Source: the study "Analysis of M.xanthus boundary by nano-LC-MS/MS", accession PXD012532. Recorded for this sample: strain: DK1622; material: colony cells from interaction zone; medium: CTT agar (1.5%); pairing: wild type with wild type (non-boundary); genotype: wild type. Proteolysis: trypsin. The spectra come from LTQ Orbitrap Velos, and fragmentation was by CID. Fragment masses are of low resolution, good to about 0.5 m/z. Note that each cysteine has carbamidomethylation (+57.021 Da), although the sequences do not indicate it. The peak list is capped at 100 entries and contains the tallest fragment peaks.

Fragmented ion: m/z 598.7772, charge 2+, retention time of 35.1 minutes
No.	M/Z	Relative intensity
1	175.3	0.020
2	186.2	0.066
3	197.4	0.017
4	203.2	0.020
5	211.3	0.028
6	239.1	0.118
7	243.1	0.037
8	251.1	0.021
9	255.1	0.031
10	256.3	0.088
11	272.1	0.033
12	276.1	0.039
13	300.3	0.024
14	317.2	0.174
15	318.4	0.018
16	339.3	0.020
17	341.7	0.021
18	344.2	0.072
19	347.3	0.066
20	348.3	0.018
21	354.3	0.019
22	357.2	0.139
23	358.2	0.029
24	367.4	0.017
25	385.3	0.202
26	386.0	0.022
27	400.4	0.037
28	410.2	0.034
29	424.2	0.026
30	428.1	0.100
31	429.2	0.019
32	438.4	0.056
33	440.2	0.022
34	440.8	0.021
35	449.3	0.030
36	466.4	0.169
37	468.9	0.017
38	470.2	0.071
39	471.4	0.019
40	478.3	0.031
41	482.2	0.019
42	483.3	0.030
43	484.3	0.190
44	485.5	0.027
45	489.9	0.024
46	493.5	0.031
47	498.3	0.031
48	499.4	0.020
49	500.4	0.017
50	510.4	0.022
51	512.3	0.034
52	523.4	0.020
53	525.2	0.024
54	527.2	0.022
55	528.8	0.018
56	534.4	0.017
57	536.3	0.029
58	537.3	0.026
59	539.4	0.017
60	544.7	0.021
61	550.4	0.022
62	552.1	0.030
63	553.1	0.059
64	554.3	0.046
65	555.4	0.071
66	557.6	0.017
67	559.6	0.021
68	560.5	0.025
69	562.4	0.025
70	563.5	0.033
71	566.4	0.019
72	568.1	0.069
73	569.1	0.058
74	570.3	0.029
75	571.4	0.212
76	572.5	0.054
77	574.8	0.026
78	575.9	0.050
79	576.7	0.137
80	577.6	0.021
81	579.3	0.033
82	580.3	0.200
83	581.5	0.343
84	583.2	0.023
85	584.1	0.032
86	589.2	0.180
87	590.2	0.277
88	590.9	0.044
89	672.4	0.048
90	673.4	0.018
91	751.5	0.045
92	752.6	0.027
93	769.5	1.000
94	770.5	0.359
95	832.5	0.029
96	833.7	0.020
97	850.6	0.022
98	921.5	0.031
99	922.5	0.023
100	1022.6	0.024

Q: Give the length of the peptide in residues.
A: A total of 11 residues.

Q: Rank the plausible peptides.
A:
1. [-17.0265]-QMGQPTSHATR [0.99]

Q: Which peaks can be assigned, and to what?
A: 175.3 y1, 243.1 b2, 272.1 a3, 300.3 b3, 347.3 y3, 385.3 y7++, 410.2 b4-H2O, 428.1 b4, 429.2 b4 M+1, 466.4 y4-H2O, 484.3 y4, 485.5 y4 M+1, 571.4 y5, 572.5 y5 M+1, 672.4 y6, 673.4 y6 M+1, 751.5 y7-H2O, 752.6 y7-H2O M+1, 769.5 y7, 770.5 y7 M+1, 832.5 b8-H2O, 921.5 b9, 922.5 b9 M+1, 1022.6 b10